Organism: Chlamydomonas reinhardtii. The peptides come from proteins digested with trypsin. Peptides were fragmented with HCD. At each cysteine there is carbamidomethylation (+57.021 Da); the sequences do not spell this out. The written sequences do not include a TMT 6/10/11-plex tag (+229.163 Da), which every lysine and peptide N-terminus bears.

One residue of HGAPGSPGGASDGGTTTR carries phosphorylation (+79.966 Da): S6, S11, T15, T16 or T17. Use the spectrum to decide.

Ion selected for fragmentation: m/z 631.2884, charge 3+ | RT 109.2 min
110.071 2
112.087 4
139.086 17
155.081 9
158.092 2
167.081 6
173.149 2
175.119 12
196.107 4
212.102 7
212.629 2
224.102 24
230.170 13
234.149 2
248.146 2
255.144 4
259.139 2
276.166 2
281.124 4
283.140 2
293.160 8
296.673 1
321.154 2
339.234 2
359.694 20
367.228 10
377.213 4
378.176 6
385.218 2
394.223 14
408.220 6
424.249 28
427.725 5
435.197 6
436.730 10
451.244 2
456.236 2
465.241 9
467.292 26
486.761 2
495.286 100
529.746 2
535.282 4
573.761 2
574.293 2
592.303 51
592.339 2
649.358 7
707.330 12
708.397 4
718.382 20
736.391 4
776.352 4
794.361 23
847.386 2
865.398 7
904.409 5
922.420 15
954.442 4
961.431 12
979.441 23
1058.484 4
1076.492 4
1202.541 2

The modification is assigned to S6: HGAPGS(+79.97)PGGASDGGTTTR. Take y8+ at 794.361, y10+ at 922.420 and y11+ at 979.441: this evidence fits S6 and not S11. With the modification on S6 there is a fit to y6+ at 592.303, y8+ at 794.361 and y11+ at 979.441; with it on T15 there is not. A fit to y6+ at 592.303, y8+ at 794.361 and y11+ at 979.441 is obtained with S6 and not with T16.

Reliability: very high
Ion assignments: 110.071 = imm. H, 112.087 = imm. R-NH3, 155.081 = internal-PG, 158.092 = y1-NH3+, 175.119 = y1+, 212.102 = internal-PGG, 212.629 = b2++, 230.170 = whole tag, 248.146 = b3++, 259.139 = y2-NH3+, 276.166 = y2+, 283.140 = internal-GAPG, 296.673 = b4++, 339.234 = a1+, 359.694 = b6-H3PO4++, 367.228 = b1+, 377.213 = y3+, 408.220 = b7-H3PO4++, 424.249 = b2+, 436.730 = b8-H3PO4++, 465.241 = b9-H3PO4++, 467.292 = a3+, 495.286 = b3+, 529.746 = y12-H2O++, 535.282 = y5+, 574.293 = y6-H2O+, 592.303 = y6+, 592.339 = b4+, 649.358 = b5+, 707.330 = y7+, 718.382 = b6-H3PO4+, 776.352 = y8-H2O+, 794.361 = y8+, 847.386 = y9-H2O+, 865.398 = y9+, 904.409 = y10-H2O+, 922.420 = y10+, 961.431 = y11-H2O+, 979.441 = y11+, 1058.484 = y12-H2O+, 1076.492 = y12+, 1202.541 = y14-H3PO4+